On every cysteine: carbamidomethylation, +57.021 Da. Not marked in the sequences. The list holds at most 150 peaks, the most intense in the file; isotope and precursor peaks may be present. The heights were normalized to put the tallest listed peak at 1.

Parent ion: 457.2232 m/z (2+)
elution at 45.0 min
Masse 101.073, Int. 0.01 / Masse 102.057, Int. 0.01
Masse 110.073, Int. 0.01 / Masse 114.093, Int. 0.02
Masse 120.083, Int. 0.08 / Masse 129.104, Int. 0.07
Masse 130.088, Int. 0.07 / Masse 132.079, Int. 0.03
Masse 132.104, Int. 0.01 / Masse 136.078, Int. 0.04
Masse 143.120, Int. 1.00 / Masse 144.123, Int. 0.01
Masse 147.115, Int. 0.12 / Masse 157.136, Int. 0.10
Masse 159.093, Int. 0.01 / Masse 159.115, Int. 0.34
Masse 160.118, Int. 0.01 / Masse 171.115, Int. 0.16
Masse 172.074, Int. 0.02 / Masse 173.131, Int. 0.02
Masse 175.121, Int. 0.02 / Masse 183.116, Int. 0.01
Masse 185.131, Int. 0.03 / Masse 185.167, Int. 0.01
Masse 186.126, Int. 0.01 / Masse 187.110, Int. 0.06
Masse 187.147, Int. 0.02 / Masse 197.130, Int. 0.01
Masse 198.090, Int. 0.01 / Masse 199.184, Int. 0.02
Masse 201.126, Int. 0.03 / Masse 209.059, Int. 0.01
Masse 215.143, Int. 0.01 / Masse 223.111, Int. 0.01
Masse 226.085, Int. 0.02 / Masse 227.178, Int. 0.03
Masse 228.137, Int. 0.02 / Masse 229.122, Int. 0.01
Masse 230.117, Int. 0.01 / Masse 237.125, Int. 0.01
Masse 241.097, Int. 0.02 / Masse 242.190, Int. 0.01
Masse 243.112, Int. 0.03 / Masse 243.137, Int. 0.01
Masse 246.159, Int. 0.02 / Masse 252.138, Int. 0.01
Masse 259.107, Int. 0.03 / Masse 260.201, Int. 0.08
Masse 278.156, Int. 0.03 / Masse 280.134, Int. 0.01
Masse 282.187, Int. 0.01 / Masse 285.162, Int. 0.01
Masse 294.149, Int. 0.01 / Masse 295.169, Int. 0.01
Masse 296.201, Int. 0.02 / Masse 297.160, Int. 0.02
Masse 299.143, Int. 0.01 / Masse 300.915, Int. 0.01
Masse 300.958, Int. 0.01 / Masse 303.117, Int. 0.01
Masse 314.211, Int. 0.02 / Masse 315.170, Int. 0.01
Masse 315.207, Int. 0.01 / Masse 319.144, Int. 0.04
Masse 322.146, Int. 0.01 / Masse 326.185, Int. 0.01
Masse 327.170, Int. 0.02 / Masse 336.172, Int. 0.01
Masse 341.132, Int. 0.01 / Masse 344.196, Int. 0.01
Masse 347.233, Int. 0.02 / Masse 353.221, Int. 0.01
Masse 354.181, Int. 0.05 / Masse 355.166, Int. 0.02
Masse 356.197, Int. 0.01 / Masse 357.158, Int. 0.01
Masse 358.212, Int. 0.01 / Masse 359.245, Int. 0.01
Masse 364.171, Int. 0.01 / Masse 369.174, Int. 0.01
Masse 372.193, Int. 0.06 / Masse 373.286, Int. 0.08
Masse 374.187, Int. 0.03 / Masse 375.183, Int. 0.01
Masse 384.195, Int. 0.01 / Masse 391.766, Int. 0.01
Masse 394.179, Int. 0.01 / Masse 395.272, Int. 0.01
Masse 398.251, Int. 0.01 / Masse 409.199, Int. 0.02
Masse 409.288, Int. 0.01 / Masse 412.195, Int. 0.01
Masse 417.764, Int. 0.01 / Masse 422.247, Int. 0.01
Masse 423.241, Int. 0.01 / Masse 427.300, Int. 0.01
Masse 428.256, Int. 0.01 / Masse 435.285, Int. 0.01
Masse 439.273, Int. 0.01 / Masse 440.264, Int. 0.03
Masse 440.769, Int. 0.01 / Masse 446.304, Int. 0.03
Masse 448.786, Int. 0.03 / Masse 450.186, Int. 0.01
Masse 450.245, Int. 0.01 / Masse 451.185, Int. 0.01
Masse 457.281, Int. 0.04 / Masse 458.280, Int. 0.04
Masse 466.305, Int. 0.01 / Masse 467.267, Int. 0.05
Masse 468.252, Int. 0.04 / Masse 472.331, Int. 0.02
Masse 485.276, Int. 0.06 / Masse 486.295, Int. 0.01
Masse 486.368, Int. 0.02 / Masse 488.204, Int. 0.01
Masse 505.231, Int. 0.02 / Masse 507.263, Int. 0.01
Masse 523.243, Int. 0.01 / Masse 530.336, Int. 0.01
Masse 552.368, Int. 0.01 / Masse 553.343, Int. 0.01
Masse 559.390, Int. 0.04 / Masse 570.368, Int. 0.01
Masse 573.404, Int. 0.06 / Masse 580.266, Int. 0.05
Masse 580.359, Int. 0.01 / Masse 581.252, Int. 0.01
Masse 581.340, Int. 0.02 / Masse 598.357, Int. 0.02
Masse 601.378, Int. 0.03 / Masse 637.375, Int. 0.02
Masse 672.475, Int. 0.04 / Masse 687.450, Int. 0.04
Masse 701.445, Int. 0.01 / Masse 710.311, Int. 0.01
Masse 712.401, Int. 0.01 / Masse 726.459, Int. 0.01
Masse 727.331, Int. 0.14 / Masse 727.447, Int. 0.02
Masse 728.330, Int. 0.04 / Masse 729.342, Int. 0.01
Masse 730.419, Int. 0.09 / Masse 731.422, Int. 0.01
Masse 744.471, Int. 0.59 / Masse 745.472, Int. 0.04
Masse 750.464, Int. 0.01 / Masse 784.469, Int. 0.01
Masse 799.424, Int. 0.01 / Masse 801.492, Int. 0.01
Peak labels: immonium F 120.083 | y1-H2O 129.104 | y1-NH3 130.088 | y1 147.115 | a2 159.115 | a2+i 160.118 | b2 187.110 | y2 278.156 | y6(2+) 364.171 | y3 409.199 | y4-H2O 505.231 | y4 523.243 | y5 580.266 | y6-NH3 710.311 | y6 727.331 | y6+i 728.330
Shortlist:
#1 SVFGNMMK [0.99]
Calculated monoisotopic mass: 912.4197 Da
Cleavages seen: 6 of 7
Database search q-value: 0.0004
Protein's organism: Carnobacterium maltaromaticum
Order not shown by the fragments: S1-V2

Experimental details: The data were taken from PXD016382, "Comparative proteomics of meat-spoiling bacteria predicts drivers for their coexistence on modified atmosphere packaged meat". The sample: material: bacterial cells; medium: meat simulation medium; time: exponential growth phase. Digestion: trypsin. MS/MS on Q Exactive HF-X, fragmentation by HCD.